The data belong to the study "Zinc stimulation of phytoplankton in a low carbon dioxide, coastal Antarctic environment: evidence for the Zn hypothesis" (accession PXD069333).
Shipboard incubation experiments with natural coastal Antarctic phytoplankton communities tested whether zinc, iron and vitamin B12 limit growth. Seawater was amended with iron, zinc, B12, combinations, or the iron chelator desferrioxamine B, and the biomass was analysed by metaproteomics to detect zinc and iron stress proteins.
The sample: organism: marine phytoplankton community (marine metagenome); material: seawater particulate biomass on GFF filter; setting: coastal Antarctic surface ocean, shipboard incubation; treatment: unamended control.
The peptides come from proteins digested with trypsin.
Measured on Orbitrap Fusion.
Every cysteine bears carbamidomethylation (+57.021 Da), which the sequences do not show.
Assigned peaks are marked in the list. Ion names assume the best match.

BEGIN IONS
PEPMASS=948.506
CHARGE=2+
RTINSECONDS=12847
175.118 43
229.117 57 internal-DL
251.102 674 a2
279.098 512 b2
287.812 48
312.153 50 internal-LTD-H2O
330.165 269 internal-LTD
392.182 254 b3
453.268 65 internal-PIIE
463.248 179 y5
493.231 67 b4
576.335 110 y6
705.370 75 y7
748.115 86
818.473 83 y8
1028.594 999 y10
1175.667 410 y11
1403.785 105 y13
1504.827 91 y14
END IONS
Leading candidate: DYLTDLFPIIELGTSAK
How sure: 0.50
Other contenders: DYLTDLFPILELGTSAK (0.50)
Measured neutral mass: 1894.997 Da